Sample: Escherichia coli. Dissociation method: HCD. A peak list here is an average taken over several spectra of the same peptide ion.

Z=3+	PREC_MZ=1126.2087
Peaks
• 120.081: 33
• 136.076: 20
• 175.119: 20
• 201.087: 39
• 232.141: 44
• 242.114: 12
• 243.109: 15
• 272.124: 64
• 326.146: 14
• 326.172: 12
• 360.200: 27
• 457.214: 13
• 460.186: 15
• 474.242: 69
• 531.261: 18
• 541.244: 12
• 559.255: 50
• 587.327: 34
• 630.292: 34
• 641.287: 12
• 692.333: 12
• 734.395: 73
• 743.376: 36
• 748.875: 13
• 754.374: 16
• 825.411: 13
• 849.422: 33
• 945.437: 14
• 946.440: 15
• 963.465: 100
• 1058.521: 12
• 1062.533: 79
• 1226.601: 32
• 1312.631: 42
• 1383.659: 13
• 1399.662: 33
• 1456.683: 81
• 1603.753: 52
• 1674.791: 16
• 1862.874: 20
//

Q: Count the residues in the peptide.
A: Peptide length = 32 residues.

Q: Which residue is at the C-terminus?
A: Arginine, R.

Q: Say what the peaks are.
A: y1 175.119; y2 232.141; y3 360.200; y4 474.242; y5 587.327; y6 734.395; y7 849.422; y8 963.465; y9 1062.533; y11 1312.631; y12 1399.662; y13 1456.683; y14 1603.753; y15 1674.791; y17 1862.874; b2 201.087; b3 272.124; b5 460.186; b6 559.255; b7 630.292; b8 743.376; b10 945.437; b11 1058.521; y4-NH3 457.214; y8-NH3 946.440; b6-H2O 541.244; b14-H2O 1383.659; a6 531.261; NQ internal 243.109; immonium F 120.081; immonium Y 136.076

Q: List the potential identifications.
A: AEAMGVALSDINQTISTAFGSSYVNDFLNQGR
Assignment confidence: 99%
Alternative assignments: n/a

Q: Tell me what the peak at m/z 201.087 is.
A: m/z 201.087 = b2; the first 2 residues (AE), charge 1+.

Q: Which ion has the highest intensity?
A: The ion y8 accounts for m/z 963.465: the last 8 residues (NDFLNQGR), charge 1+.